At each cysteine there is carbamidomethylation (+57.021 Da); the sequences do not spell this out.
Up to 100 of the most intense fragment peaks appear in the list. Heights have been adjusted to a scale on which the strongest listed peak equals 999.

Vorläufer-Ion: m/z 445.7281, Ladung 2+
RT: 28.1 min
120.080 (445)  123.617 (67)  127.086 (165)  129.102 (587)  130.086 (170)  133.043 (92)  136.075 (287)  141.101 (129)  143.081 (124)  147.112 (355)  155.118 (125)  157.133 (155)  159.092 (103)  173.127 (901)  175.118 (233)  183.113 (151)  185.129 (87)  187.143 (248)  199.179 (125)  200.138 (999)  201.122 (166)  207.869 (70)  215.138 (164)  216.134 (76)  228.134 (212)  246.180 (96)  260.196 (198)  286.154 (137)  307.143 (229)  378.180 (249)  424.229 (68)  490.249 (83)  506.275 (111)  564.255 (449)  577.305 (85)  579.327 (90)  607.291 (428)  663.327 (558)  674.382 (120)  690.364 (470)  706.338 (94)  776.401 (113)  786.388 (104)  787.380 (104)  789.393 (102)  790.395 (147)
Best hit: NIVWACK (prob. 0.90)
Formula: C40H63N11O10S; Theoretical neutral mass: 889.4480 Da; Mass error: -7.1 ppm; Explained intensity: 40%; Protein's organism: Caenorhabditis elegans; Neutral mass: 889.442 Da; Residues whose order the peaks leave open: none
Ion assignments: {"147.112": "y1", "307.143": "y2", "378.180": "y3", "564.255": "y4", "663.327": "y5", "776.401": "y6", "228.134": "b2", "129.102": "y1-H2O", "130.086": "y1-NH3", "200.138": "a2", "133.043": "C(cam) immonium", "159.092": "W immonium"}

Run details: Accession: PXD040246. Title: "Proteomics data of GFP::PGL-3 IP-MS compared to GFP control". Source organism: Caenorhabditis elegans. Recorded for this sample: material: embryos; treatment: heat stress (26 °C); extract: GFP-Trap immunoprecipitation. The digest was prepared with trypsin. MS/MS on Orbitrap Exploris 480, fragmentation by HCD.